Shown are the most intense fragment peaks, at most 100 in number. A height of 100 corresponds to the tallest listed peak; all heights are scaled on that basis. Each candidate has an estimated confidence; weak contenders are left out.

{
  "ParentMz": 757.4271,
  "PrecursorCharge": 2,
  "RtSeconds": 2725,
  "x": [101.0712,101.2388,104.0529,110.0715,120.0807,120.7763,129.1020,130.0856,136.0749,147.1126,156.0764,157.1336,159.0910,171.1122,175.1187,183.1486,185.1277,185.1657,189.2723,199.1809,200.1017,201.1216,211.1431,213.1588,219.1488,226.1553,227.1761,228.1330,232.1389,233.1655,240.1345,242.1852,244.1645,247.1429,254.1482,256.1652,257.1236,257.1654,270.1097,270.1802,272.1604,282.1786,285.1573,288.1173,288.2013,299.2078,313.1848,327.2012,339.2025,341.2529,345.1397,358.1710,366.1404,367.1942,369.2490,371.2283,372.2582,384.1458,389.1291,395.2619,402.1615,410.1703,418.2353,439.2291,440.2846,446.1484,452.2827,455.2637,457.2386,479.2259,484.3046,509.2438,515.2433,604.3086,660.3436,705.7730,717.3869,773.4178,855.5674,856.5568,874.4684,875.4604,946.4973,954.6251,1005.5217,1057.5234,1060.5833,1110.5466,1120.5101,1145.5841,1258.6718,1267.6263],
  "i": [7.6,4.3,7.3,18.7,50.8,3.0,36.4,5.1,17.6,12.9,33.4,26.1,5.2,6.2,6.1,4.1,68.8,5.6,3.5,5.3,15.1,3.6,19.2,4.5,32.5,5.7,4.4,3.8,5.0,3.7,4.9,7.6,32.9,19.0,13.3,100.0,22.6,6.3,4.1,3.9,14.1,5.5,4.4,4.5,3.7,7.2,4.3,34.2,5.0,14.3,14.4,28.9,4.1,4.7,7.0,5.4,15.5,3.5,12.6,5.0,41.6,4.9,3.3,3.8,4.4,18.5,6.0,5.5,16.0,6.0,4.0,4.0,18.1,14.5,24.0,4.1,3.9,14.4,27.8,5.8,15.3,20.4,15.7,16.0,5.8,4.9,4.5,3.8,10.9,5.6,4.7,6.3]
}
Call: LAALAQAGTIFVTTH
Assignment confidence: 55%
Also possible: IAALAQAGTIFVTTH (40%)
Leucine and isoleucine cannot be told apart here.
Observed mass: 1512.840 Da
Interpreted peaks, taking the likeliest candidate: y1 156.0764, y2 257.1236, y3 358.1710, y4 457.2386, y5 604.3086, y6 717.3869, y8 875.4604, y9 946.4973, y11 1145.5841, y12 1258.6718, b2 185.1277, b3 256.1652, b4 369.2490, b5 440.2846, y4-H2O 439.2291, y10-NH3 1057.5234, a2 157.1336, a4 341.2529, GTI-H2O internal 254.1482, GTI internal 272.1604, LAQ internal 313.1848, AALA internal 327.2012, imm. Q 101.0712, imm. H 110.0715, imm. F 120.0807

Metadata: The origin of the sample is Prorocentrum donghaiense. Sample details: material: cells (field phytoplankton); setting: coastal sea, dinoflagellate bloom area; extract: tryptic peptides, high-pH reversed-phase fraction. The sample was digested using trypsin. The instrument in this experiment was Q Exactive HF; ions were fragmented by HCD.